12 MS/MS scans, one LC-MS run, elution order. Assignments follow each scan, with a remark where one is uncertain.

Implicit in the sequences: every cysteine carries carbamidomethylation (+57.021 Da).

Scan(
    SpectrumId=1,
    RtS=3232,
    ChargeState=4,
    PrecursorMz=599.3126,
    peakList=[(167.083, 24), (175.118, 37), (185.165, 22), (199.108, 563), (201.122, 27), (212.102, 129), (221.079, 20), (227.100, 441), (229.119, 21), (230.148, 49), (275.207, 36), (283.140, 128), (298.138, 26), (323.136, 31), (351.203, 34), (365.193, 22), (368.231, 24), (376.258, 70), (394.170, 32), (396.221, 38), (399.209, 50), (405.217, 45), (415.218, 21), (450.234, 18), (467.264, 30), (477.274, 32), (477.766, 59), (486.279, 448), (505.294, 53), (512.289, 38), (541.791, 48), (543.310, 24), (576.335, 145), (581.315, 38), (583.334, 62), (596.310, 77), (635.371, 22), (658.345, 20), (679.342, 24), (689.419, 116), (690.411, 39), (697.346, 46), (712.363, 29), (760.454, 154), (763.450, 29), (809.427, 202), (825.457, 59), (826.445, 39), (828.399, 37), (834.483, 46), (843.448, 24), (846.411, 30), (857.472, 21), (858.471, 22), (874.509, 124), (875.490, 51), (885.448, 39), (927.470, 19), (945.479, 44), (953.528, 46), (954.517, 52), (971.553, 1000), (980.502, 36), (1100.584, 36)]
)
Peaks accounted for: y1 +R (175.118) | y3 +SH (399.209) | y4 +I (512.289) | y5 +A (583.334) | y6 +E (712.363) | y7 +P (809.427) | y7 2+ (405.217) | y9 +GN (980.502) | b2 +VT (201.122) | b4 +VD (415.218) | b5 +K (543.310) | b6 +D (658.345) | b8 +ST (846.411) | b9 +V (945.479) | b8-H2O (828.399) | b9-H2O (927.470)
Peptide call: VTVDKDSTVIVEGAGNPEAISHR, probability 90%
Theoretical neutral mass: 2393.2187 Da
Error: +1.1 ppm
Taxon: Streptococcus pneumoniae

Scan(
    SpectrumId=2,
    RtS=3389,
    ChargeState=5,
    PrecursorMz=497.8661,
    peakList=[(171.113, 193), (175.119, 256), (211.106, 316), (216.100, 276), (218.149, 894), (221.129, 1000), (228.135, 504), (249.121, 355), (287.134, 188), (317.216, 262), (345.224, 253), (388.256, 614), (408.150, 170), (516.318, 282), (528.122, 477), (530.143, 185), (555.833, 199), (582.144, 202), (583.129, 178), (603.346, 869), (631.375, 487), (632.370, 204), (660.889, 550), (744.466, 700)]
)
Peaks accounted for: y1 +R (175.119) | y3 +GI (345.224) | y12 2+ (660.889) | b2 +AV (171.113)
Peptide call: AVEM[Oxidation]DRFDGKPLINRPVADGIR, probability 60%; alternatively anything else, probability 40%

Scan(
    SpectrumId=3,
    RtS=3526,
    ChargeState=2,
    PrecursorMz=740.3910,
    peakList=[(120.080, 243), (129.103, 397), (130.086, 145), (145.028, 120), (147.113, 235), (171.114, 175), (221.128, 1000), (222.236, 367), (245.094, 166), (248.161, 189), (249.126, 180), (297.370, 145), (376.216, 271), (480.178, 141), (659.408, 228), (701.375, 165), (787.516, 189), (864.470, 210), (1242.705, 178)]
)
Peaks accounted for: y1 +K (147.113) | y2 +T (248.161) | y4 +GA (376.216) | y7 +GIL (659.408) | y8 +K (787.516) | b2 +TF (249.126) | y1-H2O (129.103) | y1-NH3 (130.086) | a2 (221.128) | int(GI) (171.114) | immonium F (120.080)
Peptide call: TFDDVDKGILGATK, probability 90%
Theoretical neutral mass: 1478.7617 Da
Error: +3.9 ppm
Taxon: Streptococcus pneumoniae

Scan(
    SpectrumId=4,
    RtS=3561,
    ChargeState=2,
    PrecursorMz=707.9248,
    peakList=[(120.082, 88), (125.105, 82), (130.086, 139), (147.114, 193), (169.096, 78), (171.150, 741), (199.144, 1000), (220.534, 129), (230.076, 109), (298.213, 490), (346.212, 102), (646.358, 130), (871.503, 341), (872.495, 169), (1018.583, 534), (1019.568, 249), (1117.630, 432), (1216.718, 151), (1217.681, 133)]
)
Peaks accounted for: y1 +K (147.114) | y8 (871.503) | y9 +F (1018.583) | y10 +V (1117.630) | y11 +V (1216.718) | b2 +VV (199.144) | b3 +V (298.213) | y1-NH3 (130.086) | a2 (171.150) | int(VVF) (346.212) | immonium F (120.082)
Peptide call: VVVVFGTRPEAIK, probability 90%
Theoretical neutral mass: 1413.8344 Da
Error: +0.5 ppm
Taxon: Streptococcus pneumoniae

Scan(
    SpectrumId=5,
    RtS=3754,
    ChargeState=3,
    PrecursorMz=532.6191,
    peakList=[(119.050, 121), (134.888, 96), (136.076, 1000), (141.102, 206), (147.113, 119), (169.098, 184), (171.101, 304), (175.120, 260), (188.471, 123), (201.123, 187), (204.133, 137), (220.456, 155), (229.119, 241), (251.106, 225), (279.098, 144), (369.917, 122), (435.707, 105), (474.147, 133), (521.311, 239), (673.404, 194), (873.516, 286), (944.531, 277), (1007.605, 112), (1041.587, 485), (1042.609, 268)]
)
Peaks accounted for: y1 +R (175.120) | y5 (673.404) | y7 +SL (873.516) | y9 2+ +PA (521.311) | b2 +ID (229.119) | a2 (201.123) | int(PA-CO) (141.102) | int(PA) (169.098) | int(DY) (279.098) | immonium Y (136.076)
Peptide call: IDYYPASLEQLKR, probability 90%
Theoretical neutral mass: 1594.8355 Da
Error: -0.0 ppm
Taxon: Streptococcus pneumoniae

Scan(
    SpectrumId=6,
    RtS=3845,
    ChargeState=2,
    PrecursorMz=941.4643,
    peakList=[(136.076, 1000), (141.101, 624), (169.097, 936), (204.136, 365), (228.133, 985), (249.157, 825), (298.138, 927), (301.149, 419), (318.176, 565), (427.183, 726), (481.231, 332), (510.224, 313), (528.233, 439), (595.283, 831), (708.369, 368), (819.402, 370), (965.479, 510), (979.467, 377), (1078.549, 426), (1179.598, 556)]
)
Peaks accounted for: y2 +GK (204.136) | y3 +N (318.176) | y5 +NY (595.283) | y6 +I (708.369) | y8 +EQ (965.479) | y9 +I (1078.549) | y10 +T (1179.598) | y3-NH3 (301.149) | y7-NH3 (819.402) | a2 (249.157) | int(PA-CO) (141.101) | int(PA) (169.097) | int(IN) (228.133) | int(PAE) (298.138) | int(PAEE) (427.183) | int(PAEET) (528.233) | immonium Y (136.076)
Peptide call: IYPAEETIEQINYNGK, probability 90%
Theoretical neutral mass: 1880.9156 Da
Error: -0.8 ppm
Taxon: Streptococcus pneumoniae

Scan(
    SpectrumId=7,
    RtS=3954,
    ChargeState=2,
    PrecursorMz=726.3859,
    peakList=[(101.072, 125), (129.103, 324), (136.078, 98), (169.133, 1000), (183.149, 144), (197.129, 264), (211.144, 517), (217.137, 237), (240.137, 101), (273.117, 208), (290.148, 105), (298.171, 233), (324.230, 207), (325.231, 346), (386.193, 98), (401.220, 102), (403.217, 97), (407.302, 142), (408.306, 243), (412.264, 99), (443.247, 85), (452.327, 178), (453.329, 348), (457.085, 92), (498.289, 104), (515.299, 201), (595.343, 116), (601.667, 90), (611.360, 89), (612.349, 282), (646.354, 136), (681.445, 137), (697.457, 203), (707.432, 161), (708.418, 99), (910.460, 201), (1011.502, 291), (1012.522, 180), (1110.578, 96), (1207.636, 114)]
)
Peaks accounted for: y6 (646.354) | y8 +YT (910.460) | y9 +T (1011.502) | y10 +V (1110.578) | y11 +P (1207.636) | a2 (217.137) | immonium Y (136.078)
Peptide call: IMPVTYTGPMTLK, probability 90%
Theoretical neutral mass: 1450.7564 Da
Error: +0.6 ppm
Taxon: Streptococcus pneumoniae

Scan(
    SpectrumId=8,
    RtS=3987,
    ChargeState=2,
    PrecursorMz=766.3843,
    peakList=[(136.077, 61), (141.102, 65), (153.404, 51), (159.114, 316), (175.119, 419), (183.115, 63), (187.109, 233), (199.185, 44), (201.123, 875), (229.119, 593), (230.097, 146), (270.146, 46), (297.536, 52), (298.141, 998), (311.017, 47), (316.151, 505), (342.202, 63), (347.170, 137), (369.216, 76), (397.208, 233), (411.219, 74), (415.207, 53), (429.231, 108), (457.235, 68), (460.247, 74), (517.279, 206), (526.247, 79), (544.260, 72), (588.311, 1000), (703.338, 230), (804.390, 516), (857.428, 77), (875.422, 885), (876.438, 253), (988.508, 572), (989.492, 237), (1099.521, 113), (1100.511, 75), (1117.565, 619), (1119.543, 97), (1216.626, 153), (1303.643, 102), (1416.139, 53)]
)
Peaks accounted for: y1 +R (175.119) | y3 +GD (347.170) | y4 +I (460.247) | y5 +G (517.279) | y6 +A (588.311) | y7 +D (703.338) | y8 +T (804.390) | y9 +A (875.422) | y10 +L (988.508) | y11 +E (1117.565) | y12 +V (1216.626) | y13 +S (1303.643) | b2 +DL (229.119) | b3 +S (316.151) | b5 +VE (544.260) | y9-H2O (857.428) | y11-H2O (1099.521) | y11-NH3 (1100.511) | b3-H2O (298.141) | b4-H2O (397.208) | b5-H2O (526.247) | a2 (201.123) | int(SV-CO) (159.114) | int(SV) (187.109) | int(VEL) (342.202)
Peptide call: DLSVELATDAGIGDR, probability 99%
Theoretical neutral mass: 1530.7526 Da
Error: +1.0 ppm
Taxon: Streptococcus pneumoniae

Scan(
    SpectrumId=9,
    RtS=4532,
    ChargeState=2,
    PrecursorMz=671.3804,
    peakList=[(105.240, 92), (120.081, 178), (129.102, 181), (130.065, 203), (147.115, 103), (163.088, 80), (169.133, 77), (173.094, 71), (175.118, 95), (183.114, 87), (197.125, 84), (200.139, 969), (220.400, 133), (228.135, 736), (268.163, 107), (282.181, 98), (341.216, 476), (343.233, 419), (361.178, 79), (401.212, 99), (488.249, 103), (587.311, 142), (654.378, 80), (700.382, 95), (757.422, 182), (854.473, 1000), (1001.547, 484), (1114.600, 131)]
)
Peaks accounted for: y1 +R (175.118) | y3 +PE (401.212) | y4 +S (488.249) | y5 +V (587.311) | y7 +GI (757.422) | y8 +P (854.473) | y9 +F (1001.547) | b2 +NL (228.135) | b3 +I (341.216) | a2 (200.139) | immonium F (120.081)
Peptide call: NLIFPGIVSPER, probability 99%
Theoretical neutral mass: 1340.7452 Da
Error: +0.8 ppm
Taxon: Streptococcus pneumoniae

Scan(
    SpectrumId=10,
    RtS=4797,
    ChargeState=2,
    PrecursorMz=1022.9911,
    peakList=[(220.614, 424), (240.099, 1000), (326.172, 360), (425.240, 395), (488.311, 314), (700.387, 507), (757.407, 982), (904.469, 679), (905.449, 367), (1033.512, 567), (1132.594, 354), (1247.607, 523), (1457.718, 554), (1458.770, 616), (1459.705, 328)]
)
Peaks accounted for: y4 (488.311) | y6 +PD (700.387) | y7 +G (757.407) | y8 +F (904.469) | y9 +E (1033.512) | y10 +V (1132.594) | y11 +D (1247.607) | b2-H2O (240.099) | int(PLD) (326.172) | int(PLDV) (425.240)
Peptide call: EQENSPLDVEFGPDDLLK, probability 90%
Theoretical neutral mass: 2043.9637 Da
Error: +1.9 ppm
Taxon: Streptococcus pneumoniae

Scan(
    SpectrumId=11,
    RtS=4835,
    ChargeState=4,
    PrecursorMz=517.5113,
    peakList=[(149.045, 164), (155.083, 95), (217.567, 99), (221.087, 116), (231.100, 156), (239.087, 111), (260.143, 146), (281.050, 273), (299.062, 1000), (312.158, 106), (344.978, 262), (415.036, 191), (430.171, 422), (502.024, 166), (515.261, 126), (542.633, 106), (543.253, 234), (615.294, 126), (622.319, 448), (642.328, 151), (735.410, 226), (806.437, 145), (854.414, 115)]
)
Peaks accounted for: y5 (622.319) | y6 +L (735.410) | y7 +A (806.437) | b3 +YEH (430.171) | b4 +L (543.253) | b5 +V (642.328) | b7-H2O (854.414) | a4 (515.261)
Peptide call: YEHLVTEFNQALSEMKK, probability 70%; alternatively YEHLVTEFNQALAEM[Oxidation]KK, probability 20%
Another sequence also explains some of the peaks.

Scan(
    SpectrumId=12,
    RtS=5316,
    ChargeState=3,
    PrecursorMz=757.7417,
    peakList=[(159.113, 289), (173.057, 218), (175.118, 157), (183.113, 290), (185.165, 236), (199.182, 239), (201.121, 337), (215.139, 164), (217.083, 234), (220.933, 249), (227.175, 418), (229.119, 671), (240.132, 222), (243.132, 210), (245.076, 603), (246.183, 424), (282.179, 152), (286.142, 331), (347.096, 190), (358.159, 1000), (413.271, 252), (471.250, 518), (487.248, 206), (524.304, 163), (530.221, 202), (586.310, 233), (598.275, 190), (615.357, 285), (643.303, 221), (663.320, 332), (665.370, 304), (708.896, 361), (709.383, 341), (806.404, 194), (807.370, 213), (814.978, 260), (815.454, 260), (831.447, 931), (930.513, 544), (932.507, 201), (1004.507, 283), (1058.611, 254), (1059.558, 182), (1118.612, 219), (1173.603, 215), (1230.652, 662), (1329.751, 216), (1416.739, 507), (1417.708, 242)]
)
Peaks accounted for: y2 +VK (246.183) | y8 (831.447) | y9 +V (930.513) | y10 +K (1058.611) | y12 +GD (1230.652) | y13 +V (1329.751) | y13 2+ (665.370) | y14 2+ +S (708.896) | y16 2+ +LV (814.978) | b2 +GD (173.057) | b3 +L (286.142) | b5 +DE (530.221) | b6 +I (643.303) | y4-NH3 (413.271) | b20-H2O 2+ (1004.507) | int(LDEI) (471.250)
Peptide call: GDLDEILVSVGDKVSEGQALVK, probability 90%
Theoretical neutral mass: 2270.2006 Da
Error: +1.2 ppm
Taxon: Streptococcus pneumoniae

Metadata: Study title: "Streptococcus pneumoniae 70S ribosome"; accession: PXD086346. organism=Streptococcus pneumoniae TIGR4. Sample conditions: strain: TIGR4; material: purified 70S ribosome; genotype: wild type; extract: in-gel trypsin digest, three gel slices. Protein cleavage by trypsin. The peptides were measured on Q Exactive HF.